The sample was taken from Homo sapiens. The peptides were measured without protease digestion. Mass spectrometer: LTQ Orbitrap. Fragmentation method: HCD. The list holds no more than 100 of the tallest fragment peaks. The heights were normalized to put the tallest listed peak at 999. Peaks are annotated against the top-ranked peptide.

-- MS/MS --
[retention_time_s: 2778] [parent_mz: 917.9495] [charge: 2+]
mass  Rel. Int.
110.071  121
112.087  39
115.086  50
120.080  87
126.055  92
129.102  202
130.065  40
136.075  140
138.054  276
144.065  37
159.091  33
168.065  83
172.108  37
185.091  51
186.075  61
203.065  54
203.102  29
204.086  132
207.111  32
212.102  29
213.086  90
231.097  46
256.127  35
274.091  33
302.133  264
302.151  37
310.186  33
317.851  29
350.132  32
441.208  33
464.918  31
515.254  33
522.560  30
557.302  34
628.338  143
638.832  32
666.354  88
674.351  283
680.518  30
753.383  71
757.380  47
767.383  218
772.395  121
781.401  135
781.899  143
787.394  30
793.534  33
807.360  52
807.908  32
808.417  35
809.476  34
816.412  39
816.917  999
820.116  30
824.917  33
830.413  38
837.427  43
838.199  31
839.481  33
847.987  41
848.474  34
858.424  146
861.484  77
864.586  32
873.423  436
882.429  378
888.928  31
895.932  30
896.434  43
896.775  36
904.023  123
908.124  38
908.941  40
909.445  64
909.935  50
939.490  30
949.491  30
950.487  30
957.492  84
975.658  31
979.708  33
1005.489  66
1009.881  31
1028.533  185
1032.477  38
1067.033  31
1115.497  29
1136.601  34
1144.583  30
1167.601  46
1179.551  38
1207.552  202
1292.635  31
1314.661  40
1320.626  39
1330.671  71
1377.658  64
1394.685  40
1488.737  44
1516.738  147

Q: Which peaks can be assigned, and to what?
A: 515.25 (y5) | 628.34 (y6) | 757.38 (y7) | 858.42 (y8) | 957.49 (y9) | 1028.53 (y10) | 674.35 (y12^2+) | 816.92 (y15^2+) | 203.07 (b2) | 302.13 (b3) | 807.36 (b7) | 1207.55 (b11) | 1320.63 (b12) | 1377.66 (b13) | 767.38 (b14^2+) | 873.42 (b16^2+) | 441.21 (y4-NH3) | 939.49 (y9-H2O) | 1167.60 (y11-NH3) | 1330.67 (y12-NH3) | 807.91 (y15-H2O^2+) | 1516.74 (b14-NH3) | 1179.55 (a11) | 1292.64 (a12) | 908.94 (p-H2O^2+) | 185.09 (int PD-CO) | 203.10 (int TE-CO) | 213.09 (int PD) | 231.10 (int TE) | 350.13 (int GEY) | 112.09 (Imm-R-NH3) | 136.08 (Imm-Y) | 808.42 (y15-H2O^2+ isotope) | 909.45 (p-H2O^2+ isotope)

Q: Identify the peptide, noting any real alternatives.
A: SDVGEYRAVTELGRPDA
Probability correct: 99%

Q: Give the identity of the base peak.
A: m/z 816.917 is assigned as y15^2+, that is, the last 15 residues (VGEYRAVTELGRPDA), charge 2+.